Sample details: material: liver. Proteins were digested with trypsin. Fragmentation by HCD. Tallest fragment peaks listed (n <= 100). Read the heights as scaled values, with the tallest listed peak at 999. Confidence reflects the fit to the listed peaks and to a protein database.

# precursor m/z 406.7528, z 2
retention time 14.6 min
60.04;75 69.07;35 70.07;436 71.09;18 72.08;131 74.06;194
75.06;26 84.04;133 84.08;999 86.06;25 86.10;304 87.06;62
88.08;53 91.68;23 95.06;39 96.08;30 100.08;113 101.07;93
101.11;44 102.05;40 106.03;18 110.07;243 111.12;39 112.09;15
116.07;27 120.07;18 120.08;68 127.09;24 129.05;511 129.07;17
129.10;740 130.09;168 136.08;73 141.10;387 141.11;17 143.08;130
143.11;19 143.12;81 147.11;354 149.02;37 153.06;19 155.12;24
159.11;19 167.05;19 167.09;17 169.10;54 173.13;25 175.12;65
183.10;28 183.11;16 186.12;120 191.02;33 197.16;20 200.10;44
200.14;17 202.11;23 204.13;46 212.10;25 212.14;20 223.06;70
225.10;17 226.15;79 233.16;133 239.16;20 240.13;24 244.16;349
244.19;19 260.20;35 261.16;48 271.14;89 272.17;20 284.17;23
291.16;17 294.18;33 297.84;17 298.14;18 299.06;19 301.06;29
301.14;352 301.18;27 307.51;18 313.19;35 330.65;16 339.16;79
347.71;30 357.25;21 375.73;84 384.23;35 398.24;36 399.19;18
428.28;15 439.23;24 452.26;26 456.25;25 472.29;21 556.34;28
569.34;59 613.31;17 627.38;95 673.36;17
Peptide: (+57.02)-KAQALPK
Probability: 80%
Alternatives: K(+57.02)AQALPK, 10%
Neutral mass: 811.491 Da
Identified fragments for the leading candidate: Imm-P (70.07), Imm-Q-NH3 (84.04), Imm-K-NH3 (84.08), Imm-L/I (86.10), Imm-Q (101.07), Imm-K (101.11), y1-H2O (129.10), y1-NH3 (130.09), y1 (147.11), b1 (186.12), y2-H2O (226.15), b2-NH3 (240.13), y2 (244.16), internal-AQA (271.14), internal-QAL (313.19), y3 (357.25), precursor-NH3 2+ (398.24), y4 (428.28), b4-NH3 (439.23), b4 (456.25), y5 (556.34), b5 (569.34), y6 (627.38)